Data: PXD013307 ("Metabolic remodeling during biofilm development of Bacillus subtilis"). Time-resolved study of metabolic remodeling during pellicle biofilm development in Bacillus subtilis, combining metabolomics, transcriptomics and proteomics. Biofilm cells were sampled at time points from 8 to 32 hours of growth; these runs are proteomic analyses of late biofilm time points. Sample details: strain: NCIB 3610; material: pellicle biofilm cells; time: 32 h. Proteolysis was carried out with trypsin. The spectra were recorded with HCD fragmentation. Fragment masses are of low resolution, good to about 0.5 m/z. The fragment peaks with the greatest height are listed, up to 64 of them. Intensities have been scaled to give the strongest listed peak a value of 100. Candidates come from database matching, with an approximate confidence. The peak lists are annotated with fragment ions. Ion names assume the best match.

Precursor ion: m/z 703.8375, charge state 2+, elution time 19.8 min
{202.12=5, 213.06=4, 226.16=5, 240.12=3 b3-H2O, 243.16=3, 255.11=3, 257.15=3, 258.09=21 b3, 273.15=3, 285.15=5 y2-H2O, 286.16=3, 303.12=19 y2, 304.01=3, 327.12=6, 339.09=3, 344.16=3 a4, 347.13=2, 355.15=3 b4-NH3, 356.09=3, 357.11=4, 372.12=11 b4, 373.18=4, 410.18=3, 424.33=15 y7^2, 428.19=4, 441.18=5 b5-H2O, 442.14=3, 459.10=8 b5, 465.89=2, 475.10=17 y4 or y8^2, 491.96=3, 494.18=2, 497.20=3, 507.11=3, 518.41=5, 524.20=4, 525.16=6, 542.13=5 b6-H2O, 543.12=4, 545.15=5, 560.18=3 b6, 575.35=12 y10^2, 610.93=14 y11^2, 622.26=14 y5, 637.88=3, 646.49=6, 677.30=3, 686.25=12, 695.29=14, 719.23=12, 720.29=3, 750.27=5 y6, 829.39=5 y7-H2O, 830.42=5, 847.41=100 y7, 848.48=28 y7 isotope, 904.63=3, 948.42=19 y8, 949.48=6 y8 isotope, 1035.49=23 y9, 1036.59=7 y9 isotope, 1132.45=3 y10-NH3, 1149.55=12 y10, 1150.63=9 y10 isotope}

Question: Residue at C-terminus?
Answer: The residue is lysine (K).

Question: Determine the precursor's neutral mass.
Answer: It comes to 1405.660 Da, via (m/z − 1.00728) × 2.

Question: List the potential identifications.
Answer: {"DAANSTPQFGDRK": "99%"}